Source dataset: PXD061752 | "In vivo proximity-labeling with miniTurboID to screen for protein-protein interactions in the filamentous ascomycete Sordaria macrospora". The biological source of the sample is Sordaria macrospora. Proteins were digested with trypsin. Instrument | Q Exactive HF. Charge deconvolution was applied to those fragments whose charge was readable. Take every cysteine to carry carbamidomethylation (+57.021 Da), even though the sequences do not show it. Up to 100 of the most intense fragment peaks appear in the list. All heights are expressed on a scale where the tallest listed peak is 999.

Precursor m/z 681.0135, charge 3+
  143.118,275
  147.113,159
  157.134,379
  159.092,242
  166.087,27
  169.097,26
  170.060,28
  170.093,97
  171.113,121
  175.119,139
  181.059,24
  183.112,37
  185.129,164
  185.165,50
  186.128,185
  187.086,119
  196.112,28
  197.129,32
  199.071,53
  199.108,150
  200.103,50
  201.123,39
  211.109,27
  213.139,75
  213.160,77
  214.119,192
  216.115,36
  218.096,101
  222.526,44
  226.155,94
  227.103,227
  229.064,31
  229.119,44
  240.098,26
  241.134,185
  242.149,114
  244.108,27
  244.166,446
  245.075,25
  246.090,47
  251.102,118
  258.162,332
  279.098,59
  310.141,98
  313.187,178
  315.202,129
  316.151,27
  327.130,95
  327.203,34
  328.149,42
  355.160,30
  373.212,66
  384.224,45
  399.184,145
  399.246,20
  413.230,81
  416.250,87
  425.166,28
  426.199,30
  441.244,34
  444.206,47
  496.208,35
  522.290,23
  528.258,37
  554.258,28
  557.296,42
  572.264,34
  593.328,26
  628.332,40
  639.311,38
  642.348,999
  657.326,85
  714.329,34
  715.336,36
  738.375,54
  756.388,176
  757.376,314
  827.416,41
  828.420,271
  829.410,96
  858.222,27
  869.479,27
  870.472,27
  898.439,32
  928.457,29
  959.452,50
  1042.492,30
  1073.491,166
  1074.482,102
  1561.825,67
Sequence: ALQAGSEVIVNMADPETAPK - 0.99
Modified residues: none
Formula: C87H145N23O31S
Precursor mass error: -0.5 ppm
Backbone bonds with an ion: 16 of 19
Organism: Sordaria macrospora
Measured neutral mass: 2040.019 Da
Order not fixed by the main ion series: A1-L2, S6-E7, P15-E16
Assignments:
y1	147.11
a2	157.13
AP internal	169.10
b2	185.13
VI-CO internal	185.17
PE-CO internal	199.11
QA internal	200.10
EV-CO internal	201.12
EV-H2O internal	211.11
VI internal	213.16
VN internal	214.12
NM-CO internal	218.10
y2-H2O	226.16
PE internal	227.10
EV internal	229.12
LQ internal	242.15
y2	244.17
NM internal	246.09
PET-H2O internal	310.14
b3	313.19
y3	315.20
SEV internal	316.15
IVN internal	327.20
PET internal	328.15
b4	384.22
y4	416.25
b5	441.24
y5-NH3	528.26
b7-H2O	639.31
y6	642.35
b7	657.33
b8-H2O	738.38
b8	756.39
y7	757.38
y8	828.42
y16++	829.41
b9	869.48
y9	959.45
y10	1073.49